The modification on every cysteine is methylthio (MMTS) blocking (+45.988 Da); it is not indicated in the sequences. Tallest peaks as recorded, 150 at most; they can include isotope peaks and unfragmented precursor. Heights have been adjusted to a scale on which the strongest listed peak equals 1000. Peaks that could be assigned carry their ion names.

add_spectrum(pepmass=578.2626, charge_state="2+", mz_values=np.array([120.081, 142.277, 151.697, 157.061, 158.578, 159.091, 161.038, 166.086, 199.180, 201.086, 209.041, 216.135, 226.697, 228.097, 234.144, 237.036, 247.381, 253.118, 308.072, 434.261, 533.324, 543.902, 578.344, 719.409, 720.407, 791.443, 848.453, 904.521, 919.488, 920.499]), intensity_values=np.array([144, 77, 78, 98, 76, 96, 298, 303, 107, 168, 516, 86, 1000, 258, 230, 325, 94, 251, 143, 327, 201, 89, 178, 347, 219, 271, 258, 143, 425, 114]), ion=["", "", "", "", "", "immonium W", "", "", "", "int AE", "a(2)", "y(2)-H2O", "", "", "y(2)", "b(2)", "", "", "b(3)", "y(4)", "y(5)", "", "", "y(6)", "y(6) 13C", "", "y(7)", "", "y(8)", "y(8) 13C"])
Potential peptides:
1. SCAEWVSLSK, probability 99%
PTMs: only the fixed ones
Share of listed intensity explained: 50%
Backbone bonds with an ion: 6 of 9
From protein: ATP synthase peripheral stalk subunit d, mitochondrial (ATP5PD, O75947)
Observed mass: 1154.511 Da

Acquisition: The sample is from Homo sapiens. The protease used was trypsin. Acquisition was done on Q Exactive HF-X.